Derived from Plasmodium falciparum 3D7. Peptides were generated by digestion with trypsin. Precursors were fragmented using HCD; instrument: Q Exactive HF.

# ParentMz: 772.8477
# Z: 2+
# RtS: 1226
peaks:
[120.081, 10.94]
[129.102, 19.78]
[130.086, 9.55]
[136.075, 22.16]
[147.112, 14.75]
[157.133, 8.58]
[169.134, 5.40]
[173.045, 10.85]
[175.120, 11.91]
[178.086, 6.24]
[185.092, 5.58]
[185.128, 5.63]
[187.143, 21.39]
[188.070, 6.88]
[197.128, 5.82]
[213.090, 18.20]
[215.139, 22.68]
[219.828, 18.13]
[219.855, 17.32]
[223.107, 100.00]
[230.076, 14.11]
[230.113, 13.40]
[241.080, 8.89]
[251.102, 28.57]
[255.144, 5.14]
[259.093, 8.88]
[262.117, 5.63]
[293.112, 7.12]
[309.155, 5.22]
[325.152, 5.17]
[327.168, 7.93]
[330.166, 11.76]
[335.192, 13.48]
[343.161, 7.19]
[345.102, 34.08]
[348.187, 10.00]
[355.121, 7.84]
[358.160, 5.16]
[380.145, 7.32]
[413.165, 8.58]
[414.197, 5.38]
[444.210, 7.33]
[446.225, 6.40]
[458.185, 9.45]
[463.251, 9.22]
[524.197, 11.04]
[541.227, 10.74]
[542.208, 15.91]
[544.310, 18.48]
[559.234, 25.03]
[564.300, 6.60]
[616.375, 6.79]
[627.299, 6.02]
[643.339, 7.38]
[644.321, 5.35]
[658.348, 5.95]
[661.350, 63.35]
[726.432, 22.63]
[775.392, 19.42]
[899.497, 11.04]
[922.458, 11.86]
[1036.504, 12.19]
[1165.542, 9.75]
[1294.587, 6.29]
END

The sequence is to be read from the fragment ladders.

The precursor is at m/z 772.8477, its charge is 2+, and its neutral mass is 1543.681 Da.

y series, read from the C-terminus, starting from water plus a proton (19.018):
y1 147.112: +128.094 = K
y3 335.192: +188.080 = a gap, perhaps G + M, or S + T
y4 463.251: +128.059 = Q
y5 564.300: +101.049 = T
y6 661.350: +97.050 = P
y7 775.392: +114.042 = N
y8 922.458: +147.066 = F
y9 1036.504: +114.046 = N
y10 1165.542: +129.038 = E
y11 1294.587: +129.045 = E
Intact peptide (MH+) less the final y ion: 250.10 = a gap, perhaps S + Y

The b-ion series, read from the N-terminus, with a start of 1.007 (one proton):
b2 251.102: +250.095 = a gap, perhaps S + Y
b3 380.145: +129.043 = E

Sequence with mass gaps: [250.095 Da]EENFNPTQ[188.080 Da]K.

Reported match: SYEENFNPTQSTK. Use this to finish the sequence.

250.095 Da is SY, whose residues add up to 250.095.
188.080 Da is ST, whose residues add up to 188.080.
The whole peptide comes to 1543.679 Da, against 1543.681 measured.

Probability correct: 99%
Identified fragments:
120.081,imm(F)
129.102,y1-H2O
130.086,y1-NH3
136.075,imm(Y)
147.112,y1
223.107,a2
230.113,int. TQ
241.080,int. EE-H2O
251.102,b2
259.093,int. EE
262.117,int. NF
293.112,int. YE
309.155,int. PTQ-H2O
327.168,int. PTQ
335.192,y3
380.145,b3
414.197,int. PTQS
446.225,y4-NH3
463.251,y4
564.300,y5
643.339,y6-H2O
644.321,y6-NH3
661.350,y6
775.392,y7
922.458,y8
1036.504,y9
1165.542,y10
1294.587,y11